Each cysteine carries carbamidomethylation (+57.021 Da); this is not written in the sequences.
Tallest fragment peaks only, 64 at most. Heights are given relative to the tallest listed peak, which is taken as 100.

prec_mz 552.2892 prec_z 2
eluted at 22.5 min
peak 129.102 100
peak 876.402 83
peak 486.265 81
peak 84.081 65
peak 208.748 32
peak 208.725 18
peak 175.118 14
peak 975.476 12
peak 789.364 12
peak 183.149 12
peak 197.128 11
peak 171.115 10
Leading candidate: KVSTSDPVDR
Probability: 99%
Modified residues: none; Elemental formula: C45H78N14O18; Backbone bonds with an ion: 5 of 9; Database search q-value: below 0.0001; Source protein: biotin carboxylase (RAM_21220, A0A9R0NY31); Protein's organism: Amycolatopsis mediterranei; Neutral mass: 1102.564 Da
Peaks accounted for:
| m/z | ion |
|---|---|
| 84.081 | imm(K-NH3) |
| 175.118 | y1 |
| 197.128 | internal PV |
| 486.265 | y4 |
| 789.364 | y7 |
| 876.402 | y8 |
| 975.476 | y9 |

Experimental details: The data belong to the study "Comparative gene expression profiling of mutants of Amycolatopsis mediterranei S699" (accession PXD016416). Taxonomy: Amycolatopsis mediterranei S699. The digestion used trypsin. Instrument of acquisition: Q Exactive.